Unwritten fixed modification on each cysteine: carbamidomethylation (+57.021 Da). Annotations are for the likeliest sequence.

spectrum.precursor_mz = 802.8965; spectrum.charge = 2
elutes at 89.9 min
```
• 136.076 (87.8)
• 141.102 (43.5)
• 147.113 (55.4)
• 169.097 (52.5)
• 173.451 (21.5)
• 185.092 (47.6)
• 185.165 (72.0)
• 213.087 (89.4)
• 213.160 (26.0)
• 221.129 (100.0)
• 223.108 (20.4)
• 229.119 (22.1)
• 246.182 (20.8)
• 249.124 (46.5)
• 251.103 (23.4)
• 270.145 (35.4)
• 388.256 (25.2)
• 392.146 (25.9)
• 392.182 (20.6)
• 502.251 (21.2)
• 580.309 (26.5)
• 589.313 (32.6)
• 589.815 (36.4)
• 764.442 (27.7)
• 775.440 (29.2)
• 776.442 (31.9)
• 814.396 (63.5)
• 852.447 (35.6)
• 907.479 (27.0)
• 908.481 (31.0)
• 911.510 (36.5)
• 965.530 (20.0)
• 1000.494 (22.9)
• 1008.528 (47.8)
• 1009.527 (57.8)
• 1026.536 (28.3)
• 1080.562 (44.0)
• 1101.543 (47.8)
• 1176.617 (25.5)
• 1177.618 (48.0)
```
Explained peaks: 147.113 (y1 +K), 852.447 (y7), 965.530 (y8 +I), 1080.562 (y9 +D), 249.124 (b2 +TF), 221.129 (a2), 392.146 (internal-FED), 136.076 (immonium Y)
Candidate: TFFEDIGLKDEYK
Est. probability: 0.60
Next best: TFFEDLGLKDEYK, probability 0.25
Neutral mass: 1603.778 Da

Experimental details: This sample is of Fusobacterium nucleatum subsp. nucleatum ATCC 23726 origin. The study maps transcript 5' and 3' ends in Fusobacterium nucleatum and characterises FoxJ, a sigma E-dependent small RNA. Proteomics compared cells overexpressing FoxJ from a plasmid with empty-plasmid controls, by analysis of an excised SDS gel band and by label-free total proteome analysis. Experimental condition: strain: ATCC 23726; material: cells; genome: NZ_CP028109.1. Cleavage enzyme: trypsin. Spectra were acquired by HCD fragmentation; the instrument was Orbitrap Fusion.